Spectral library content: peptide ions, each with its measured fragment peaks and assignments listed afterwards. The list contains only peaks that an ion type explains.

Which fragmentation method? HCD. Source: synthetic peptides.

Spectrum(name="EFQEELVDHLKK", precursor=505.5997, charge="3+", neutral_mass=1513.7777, peak_list={611.330: (100, "y10-NH3++"), 120.081: (69, "imm. F"), 546.806: (60, "y9-H2O++"), 249.124: (59, "a2"), 640.379: (46, "y5"), 259.107: (43, "b2-H2O"), 387.166: (43, "b3-H2O"), 426.769: (37, "y7++"), 147.113: (37, "y1"), 482.287: (35, "y8-H2O++"), 525.352: (34, "y4"), 610.836: (34, "y10-H2O++"), 129.103: (33, "y1-H2O"), 555.812: (32, "y9++"), 739.447: (32, "y6"), 370.227: (25, "y6++"), 275.208: (24, "y2"), 491.291: (23, "y8++"), 276.135: (20, "int FQ"), 130.087: (18, "y1-NH3"), 852.532: (15, "y7"), 388.292: (14, "y3"), 258.108: (14, "int QE"), 366.178: (13, "int DHL"), 619.841: (11, "y10++"), 263.179: (11, "y4++"), 320.693: (10, "y5++"), 215.139: (10, "int EL-CO"), 494.273: (9, "int DHLK"), 354.167: (9, "int EEL-H2O"), 253.093: (8, "int DH"), 361.222: (7, "y6-H2O++"), 251.151: (7, "int HL"), 417.764: (7, "y7-H2O++"), 981.573: (7, "y8"), 622.368: (6, "y5-H2O"), 352.163: (6, "int VDH"), 230.115: (6, "int QE-CO"), 257.198: (6, "y2-H2O"), 243.135: (6, "int EL"), 242.187: (6, "int LK"), 372.177: (6, "int EEL"), 240.098: (6, "int QE-H2O"), 379.245: (6, "int HLK"), 110.072: (6, "imm. H")})
Probability correct: 0.99

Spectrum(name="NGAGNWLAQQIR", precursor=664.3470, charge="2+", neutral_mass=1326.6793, peak_list={615.357: (100, "y5"), 728.442: (80, "y6"), 1085.585: (48, "y9"), 914.521: (39, "y7"), 172.072: (31, "b2"), 544.320: (30, "y4"), 243.109: (28, "b3"), 175.119: (18, "y1"), 1028.564: (16, "y8"), 416.262: (16, "y3"), 226.082: (12, "b3-NH3"), 583.225: (12, "b6-NH3"), 397.146: (11, "b5-NH3"), 159.092: (10, "imm. W"), 288.203: (10, "y2"), 655.837: (8, "p-NH3++"), 300.130: (7, "b4"), 598.329: (6, "y5-NH3"), 1068.560: (6, "y9-NH3"), 1156.620: (6, "y10"), 144.077: (5, "a2"), 696.312: (5, "b7-NH3"), 358.151: (5, "int GNW"), 215.115: (4, "a3"), 711.415: (4, "y6-NH3"), 225.098: (4, "b3-H2O"), 600.251: (4, "b6"), 527.294: (4, "y4-NH3"), 283.102: (3, "b4-NH3"), 599.316: (3, "y11-NH3++ isotope"), 598.813: (3, "y11-NH3++"), 396.160: (3, "b5-H2O"), 399.235: (3, "y3-NH3"), 655.345: (2, "p-H2O++"), 897.494: (2, "y7-NH3")})
Probability correct: 0.99

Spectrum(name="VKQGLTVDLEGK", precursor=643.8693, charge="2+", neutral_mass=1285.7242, peak_list={129.102: (100, "y1-H2O"), 931.510: (29, "y9"), 594.336: (28, "y11++"), 228.171: (25, "b2"), 1042.544: (24, "y10-NH3"), 204.134: (21, "y2"), 1059.569: (21, "y10"), 356.229: (17, "b3"), 761.404: (15, "y7"), 561.288: (15, "y5"), 446.261: (14, "y4"), 521.283: (9, "y10-H2O++"), 333.177: (8, "y3"), 660.357: (8, "y6"), 1041.558: (6, "y10-H2O"), 315.166: (6, "y3-H2O"), 874.490: (5, "y8"), 635.358: (4, "p-NH3++"), 299.171: (4, "int QGL"), 147.113: (3, "y1"), 585.824: (3, "y11-NH3++"), 338.219: (3, "b3-H2O"), 186.124: (3, "y2-H2O"), 316.149: (3, "y3-NH3"), 841.478: (3, "b8"), 526.335: (2, "b5"), 211.144: (2, "b2-NH3"), 427.266: (2, "int KQGL"), 210.160: (2, "b2-H2O"), 130.087: (2, "y1-NH3"), 530.287: (2, "y10++"), 627.387: (2, "b6"), 429.235: (2, "y4-NH3"), 1083.604: (1, "b10"), 186.088: (1, "int QG"), 634.868: (1, "p-H2O++")})
Probability correct: 0.99